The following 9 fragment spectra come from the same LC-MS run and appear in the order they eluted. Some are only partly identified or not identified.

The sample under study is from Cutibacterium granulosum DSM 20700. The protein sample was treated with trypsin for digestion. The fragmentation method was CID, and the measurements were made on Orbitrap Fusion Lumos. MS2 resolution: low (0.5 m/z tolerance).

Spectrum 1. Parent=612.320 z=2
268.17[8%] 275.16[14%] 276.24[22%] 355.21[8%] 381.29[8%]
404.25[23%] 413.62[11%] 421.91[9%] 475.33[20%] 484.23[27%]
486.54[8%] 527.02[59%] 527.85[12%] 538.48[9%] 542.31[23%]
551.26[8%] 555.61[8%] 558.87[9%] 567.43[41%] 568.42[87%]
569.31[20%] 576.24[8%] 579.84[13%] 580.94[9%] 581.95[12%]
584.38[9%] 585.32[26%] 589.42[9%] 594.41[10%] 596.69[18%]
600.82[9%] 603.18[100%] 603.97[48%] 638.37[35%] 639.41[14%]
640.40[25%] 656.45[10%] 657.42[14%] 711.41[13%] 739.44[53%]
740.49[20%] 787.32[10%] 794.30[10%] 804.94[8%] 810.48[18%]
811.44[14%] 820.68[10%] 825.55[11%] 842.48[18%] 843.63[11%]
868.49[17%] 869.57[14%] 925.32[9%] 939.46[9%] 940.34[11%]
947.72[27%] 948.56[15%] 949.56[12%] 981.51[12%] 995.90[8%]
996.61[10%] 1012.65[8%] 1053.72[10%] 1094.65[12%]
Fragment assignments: 276.24: y2; 568.42: y4; 940.34: y8; 1053.72: y9; 484.23: b5; 585.32: b6; 656.45: b7; 567.43: b6-H2O; 638.37: b7-H2O; 603.18: parent-H2O++; 569.31: y4 isotope
Match: AVLEATAYQ(deam)TR
Posterior probability: 0.40
Runners-up: AVLEATAYQTR with an M+1 precursor (prob. 0.10)

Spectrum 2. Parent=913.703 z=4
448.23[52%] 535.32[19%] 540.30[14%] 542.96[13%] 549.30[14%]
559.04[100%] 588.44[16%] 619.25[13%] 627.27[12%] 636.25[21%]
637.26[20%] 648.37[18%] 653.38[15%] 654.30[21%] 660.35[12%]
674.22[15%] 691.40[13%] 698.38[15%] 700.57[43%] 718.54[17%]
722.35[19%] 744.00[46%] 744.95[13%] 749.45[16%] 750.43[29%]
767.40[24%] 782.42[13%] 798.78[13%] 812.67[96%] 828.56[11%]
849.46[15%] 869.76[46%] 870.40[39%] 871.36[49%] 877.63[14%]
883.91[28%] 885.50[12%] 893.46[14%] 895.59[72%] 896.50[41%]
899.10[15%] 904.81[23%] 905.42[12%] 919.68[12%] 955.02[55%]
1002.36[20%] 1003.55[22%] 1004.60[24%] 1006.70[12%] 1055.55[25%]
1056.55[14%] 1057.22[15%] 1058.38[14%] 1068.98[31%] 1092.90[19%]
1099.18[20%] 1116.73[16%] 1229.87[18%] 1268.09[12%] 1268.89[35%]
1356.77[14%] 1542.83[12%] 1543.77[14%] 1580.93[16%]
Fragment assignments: 448.23: y4; 660.35: y6; 1116.73: y11; 559.04: y11++; 700.57: y14++; 744.00: y15++; 812.67: y16++; 869.76: y17++; 919.68: y18++; 955.02: y19++; 1099.18: y32+++; 648.37: b5; 1003.55: b8; 1356.77: b12; 1542.83: b14; 1268.09: b24++; 1068.98: b31+++; 1543.77: b14 isotope
Match: AVWQYAQRPQGAGESIAVDHSPADTGAARPDATTR with an M+1 precursor
Posterior probability: 0.90

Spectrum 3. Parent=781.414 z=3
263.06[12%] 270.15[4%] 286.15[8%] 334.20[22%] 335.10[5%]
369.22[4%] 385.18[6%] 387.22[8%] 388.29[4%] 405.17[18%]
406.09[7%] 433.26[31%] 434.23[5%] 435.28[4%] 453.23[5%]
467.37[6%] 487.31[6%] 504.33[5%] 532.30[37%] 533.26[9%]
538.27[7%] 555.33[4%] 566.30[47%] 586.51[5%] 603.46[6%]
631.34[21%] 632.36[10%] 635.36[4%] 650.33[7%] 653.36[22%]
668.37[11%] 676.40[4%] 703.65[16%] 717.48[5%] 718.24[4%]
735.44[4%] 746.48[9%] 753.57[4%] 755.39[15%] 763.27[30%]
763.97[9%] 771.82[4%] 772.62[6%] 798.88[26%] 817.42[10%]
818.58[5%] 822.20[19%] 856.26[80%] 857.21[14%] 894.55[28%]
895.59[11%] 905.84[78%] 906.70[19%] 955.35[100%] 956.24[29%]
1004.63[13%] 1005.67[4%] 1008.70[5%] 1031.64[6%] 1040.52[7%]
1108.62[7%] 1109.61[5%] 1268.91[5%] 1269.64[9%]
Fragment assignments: none
Match: unassigned

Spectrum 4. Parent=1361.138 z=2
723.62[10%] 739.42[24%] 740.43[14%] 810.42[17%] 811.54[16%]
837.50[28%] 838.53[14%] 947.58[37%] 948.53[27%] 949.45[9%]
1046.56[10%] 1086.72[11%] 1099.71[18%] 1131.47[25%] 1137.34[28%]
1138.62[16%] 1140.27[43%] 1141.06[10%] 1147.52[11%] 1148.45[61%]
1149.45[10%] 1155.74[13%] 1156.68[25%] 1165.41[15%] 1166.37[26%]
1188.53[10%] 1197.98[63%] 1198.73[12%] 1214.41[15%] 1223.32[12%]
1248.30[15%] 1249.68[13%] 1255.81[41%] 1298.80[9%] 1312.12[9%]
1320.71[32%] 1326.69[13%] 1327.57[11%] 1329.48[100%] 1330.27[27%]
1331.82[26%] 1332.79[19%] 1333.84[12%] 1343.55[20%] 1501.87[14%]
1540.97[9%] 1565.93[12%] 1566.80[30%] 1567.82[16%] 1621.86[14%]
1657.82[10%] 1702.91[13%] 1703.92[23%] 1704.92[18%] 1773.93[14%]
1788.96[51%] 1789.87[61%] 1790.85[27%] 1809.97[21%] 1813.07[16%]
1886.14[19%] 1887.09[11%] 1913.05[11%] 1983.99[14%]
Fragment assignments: 739.42: y6; 810.42: y7; 947.58: y8; 1046.56: y9; 1147.52: y10; 1565.93: y14; 1702.91: y15; 1155.74: b10; 1773.93: b16; 1983.99: y18-H2O; 1138.62: b10-NH3; 1657.82: b15-NH3; 740.43: y6 isotope; 948.53: y8 isotope
Match: VLN(deam)DEFGIEHGIM(ox)TTVHAYTGDQR with an M+1 precursor
Posterior probability: 0.85

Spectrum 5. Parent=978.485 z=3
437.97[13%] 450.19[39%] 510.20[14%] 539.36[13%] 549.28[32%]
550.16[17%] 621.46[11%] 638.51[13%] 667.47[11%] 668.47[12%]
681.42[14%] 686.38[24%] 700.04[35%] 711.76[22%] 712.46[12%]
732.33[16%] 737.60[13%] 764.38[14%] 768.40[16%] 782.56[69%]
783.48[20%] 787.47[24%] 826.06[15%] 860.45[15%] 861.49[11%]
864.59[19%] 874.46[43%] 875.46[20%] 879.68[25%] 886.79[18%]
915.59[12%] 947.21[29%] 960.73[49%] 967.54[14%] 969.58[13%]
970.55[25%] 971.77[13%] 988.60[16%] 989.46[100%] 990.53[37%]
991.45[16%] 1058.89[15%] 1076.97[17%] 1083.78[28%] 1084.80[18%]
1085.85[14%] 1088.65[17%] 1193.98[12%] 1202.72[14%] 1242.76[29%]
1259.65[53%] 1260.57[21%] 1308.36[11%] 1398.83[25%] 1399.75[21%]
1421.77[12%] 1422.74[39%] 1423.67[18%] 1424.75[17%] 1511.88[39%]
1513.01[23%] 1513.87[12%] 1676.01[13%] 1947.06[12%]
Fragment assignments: 450.19: y4; 549.28: y5; 686.38: y6; 787.47: y7; 874.46: y8; 437.97: y8++; 989.46: y9; 1088.65: y10; 1202.72: y11; 1259.65: y12; 1422.74: y13; 768.40: y14++; 826.06: y15++; 1076.97: y20++; 539.36: b5; 667.47: b7; 782.56: b8; 970.55: b10; 1083.78: b11; 1398.83: b14; 700.04: b14++; 1511.88: b15; 1242.76: b24++; 1308.36: b25++; 668.47: y6-H2O; 783.48: b8 isotope; 875.46: y8 isotope; 990.53: y9 isotope; 1084.80: b11 isotope; 1260.57: y12 isotope; 1399.75: b14 isotope; 1423.67: y13 isotope; 1513.01: b15 isotope
Match: RLGVIGAN(deam)GMIEADIYGNVN(deam)STHVMGSR
Posterior probability: 0.90

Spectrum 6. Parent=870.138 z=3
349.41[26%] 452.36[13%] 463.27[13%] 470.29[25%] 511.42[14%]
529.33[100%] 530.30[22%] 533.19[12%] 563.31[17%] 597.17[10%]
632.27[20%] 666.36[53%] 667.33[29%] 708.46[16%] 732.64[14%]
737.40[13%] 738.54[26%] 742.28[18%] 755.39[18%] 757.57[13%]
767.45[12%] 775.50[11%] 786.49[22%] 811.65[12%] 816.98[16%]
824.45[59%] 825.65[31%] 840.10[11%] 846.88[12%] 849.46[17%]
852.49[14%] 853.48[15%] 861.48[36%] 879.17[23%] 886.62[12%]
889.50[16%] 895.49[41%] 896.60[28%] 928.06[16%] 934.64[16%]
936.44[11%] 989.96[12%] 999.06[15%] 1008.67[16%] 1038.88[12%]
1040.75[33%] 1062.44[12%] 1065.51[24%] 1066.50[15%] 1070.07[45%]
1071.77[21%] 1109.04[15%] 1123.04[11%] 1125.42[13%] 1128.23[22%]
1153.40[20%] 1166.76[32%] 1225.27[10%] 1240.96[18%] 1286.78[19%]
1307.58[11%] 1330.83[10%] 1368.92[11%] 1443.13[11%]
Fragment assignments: 529.33: y5; 666.36: y6; 737.40: y7; 824.45: y8; 895.49: y9; 1008.67: y10; 1065.51: y11; 1166.76: y12; 934.64: y19++; 999.06: y20++; 1070.07: y22++; 1240.96: y25++; 470.29: b4; 936.44: b19++; 1040.75: b21++; 452.36: b4-H2O; 530.30: y5 isotope; 667.33: y6 isotope; 896.60: y9 isotope; 1066.50: y11 isotope
Match: KLIN(deam)AAESIVSDSLTGLASAHPGSIR
Posterior probability: 0.95

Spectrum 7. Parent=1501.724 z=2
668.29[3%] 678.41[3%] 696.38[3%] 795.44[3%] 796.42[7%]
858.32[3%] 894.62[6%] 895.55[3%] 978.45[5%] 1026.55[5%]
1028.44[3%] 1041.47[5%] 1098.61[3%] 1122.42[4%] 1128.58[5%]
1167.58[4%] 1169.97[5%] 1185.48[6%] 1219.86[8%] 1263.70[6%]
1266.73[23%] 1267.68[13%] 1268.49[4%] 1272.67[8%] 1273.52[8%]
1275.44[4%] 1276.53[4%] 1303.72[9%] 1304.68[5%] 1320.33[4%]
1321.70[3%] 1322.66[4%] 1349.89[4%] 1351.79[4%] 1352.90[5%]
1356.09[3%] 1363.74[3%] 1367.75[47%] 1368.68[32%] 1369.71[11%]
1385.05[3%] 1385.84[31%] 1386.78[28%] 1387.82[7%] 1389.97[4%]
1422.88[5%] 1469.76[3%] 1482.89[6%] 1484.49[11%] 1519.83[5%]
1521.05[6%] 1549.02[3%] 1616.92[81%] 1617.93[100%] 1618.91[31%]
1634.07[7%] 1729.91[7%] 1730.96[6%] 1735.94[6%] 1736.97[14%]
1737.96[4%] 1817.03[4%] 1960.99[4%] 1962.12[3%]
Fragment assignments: 1098.61: y9; 1266.73: y11; 1422.88: y13; 1519.83: y14; 1616.92: y15; 1729.91: y16; 1817.03: y17; 1960.99: y19; 696.38: b6; 795.44: b7; 894.62: b8; 1041.47: b9; 1128.58: b10; 1185.48: b11; 1272.67: b12; 1385.84: b13; 1482.89: b14; 1735.94: b17; 1167.58: b11-H2O; 1367.75: b13-H2O; 668.29: a6; 895.55: b8 isotope; 1267.68: y11 isotope; 1273.52: b12 isotope; 1368.68: b13-H2O isotope; 1386.78: b13 isotope; 1617.93: y15 isotope; 1730.96: y16 isotope; 1962.12: y19 isotope
Match: AHEATWVVM(ox)SGSLPPGVPAAWYAAMTER with an M+1 precursor
Posterior probability: 0.99

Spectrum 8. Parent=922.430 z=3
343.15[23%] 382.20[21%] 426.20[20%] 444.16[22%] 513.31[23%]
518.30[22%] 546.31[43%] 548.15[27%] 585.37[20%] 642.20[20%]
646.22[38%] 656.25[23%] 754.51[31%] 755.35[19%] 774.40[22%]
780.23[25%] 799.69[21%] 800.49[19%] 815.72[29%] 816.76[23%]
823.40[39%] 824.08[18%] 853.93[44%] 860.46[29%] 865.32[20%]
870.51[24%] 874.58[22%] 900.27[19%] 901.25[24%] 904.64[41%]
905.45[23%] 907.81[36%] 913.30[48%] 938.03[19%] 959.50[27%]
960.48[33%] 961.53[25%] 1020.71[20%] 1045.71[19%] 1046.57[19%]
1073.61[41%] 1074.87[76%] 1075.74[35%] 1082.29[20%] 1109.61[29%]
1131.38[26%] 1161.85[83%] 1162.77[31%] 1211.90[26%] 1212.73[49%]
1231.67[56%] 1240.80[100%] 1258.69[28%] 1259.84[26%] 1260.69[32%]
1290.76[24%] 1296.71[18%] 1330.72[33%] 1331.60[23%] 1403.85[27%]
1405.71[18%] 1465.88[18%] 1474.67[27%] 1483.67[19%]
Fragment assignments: 546.31: y4; 1290.76: y11; 1405.71: y12; 1211.90: y21++; 343.15: b4; 444.16: b5; 1474.67: b14; 824.08: b16++; 874.58: b17++; 1296.71: y23-H2O++; 426.20: b5-H2O; 513.31: b6-H2O; 642.20: b7-NH3; 774.40: y6 or b8
Match: GPMGTSQDMLDLLDGDTDKLDELER with an M+1 precursor
Posterior probability: 0.80

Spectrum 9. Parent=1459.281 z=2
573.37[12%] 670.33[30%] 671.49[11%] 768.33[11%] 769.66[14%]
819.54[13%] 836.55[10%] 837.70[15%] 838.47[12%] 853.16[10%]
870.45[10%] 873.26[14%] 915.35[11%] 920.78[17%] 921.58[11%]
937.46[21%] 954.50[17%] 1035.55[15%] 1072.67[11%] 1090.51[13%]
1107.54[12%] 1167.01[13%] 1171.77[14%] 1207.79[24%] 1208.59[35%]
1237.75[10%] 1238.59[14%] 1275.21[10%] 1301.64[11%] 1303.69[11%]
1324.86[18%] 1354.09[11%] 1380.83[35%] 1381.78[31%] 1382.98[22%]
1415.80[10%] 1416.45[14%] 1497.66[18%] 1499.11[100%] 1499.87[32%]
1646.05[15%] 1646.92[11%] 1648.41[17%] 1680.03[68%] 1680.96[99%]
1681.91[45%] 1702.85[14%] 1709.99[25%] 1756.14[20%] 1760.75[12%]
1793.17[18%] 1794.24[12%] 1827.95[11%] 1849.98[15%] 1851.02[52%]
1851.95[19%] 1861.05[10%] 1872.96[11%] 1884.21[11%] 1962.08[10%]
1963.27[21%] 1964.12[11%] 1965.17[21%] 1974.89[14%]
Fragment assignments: 573.37: y6; 670.33: y7; 920.78: y9; 1035.55: y10; 1207.79: y12; 1680.03: y16; 1793.17: y17; 1849.98: y18; 1963.27: y19; 954.50: b10; 1237.75: b13; 1709.99: b17; 1208.59: b24++; 837.70: b9-H2O; 671.49: y7 isotope; 921.58: y9 isotope; 1794.24: y17 isotope; 1964.12: y19 isotope
Match: SVIGAQLADVLGLPFLDGDDLHPAANVAK with an M+1 precursor
Posterior probability: 0.85